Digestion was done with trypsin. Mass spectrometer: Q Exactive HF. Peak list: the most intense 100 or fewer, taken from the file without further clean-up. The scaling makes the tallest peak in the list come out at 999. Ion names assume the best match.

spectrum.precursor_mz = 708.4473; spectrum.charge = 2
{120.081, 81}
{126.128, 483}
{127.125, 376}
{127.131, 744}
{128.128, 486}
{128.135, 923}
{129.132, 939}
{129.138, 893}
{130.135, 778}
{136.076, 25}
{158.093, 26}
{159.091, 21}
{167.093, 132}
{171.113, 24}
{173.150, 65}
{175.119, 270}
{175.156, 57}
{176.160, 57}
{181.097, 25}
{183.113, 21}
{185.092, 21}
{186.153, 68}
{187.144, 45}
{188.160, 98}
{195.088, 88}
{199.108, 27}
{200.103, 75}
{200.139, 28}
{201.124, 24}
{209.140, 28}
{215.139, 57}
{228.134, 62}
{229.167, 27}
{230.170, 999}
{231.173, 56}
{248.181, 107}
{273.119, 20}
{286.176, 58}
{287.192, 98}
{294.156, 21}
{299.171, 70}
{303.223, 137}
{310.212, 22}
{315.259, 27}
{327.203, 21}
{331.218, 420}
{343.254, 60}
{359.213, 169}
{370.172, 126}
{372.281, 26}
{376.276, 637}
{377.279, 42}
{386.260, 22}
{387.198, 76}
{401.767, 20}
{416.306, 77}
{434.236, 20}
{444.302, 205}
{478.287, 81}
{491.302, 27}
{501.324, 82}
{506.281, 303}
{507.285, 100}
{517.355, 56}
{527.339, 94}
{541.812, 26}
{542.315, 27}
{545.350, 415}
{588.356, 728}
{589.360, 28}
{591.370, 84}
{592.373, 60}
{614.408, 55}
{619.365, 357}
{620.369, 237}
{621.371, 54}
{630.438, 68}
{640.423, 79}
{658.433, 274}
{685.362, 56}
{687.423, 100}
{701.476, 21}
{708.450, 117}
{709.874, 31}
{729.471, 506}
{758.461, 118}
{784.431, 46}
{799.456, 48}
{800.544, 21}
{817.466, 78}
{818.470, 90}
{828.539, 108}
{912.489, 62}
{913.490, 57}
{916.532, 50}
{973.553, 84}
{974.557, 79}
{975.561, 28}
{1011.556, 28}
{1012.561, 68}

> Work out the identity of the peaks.
376.276 y(1), 491.302 y(2), 588.356 y(3), 687.423 y(4), 758.461 y(5), 331.218 b(1), 444.302 b(2), 545.350 b(3), 658.433 b(4), 729.471 b(5), 828.539 b(6), 478.287 y(7)-NH3^2, 527.339 b(3)-H2O, 640.423 b(4)-H2O, 303.223 a(1), 416.306 a(2), 517.355 a(3), 630.438 a(4), 701.476 a(5), 800.544 a(6), 708.450 precursor^2, 171.113 int AV, 187.144 int IT-CO, 215.139 int IT, 286.176 int TIA, 230.170 intact tag, 126.128 reporter, 127.125 reporter, 127.131 reporter, 128.128 reporter, 128.135 reporter, 129.132 reporter, 129.138 reporter, 130.135 reporter, 231.173 intact tag iso1, 377.279 y(1) iso1, 589.360 y(3) iso1

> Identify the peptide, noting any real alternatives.
(+229.16)-TITIAVPDK(+229.16)
Est. probability: 99%

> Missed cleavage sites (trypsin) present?
Zero.

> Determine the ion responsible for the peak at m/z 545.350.
Peak m/z 545.350 -> b(3): the first 3 residues (TIT), charge 1+.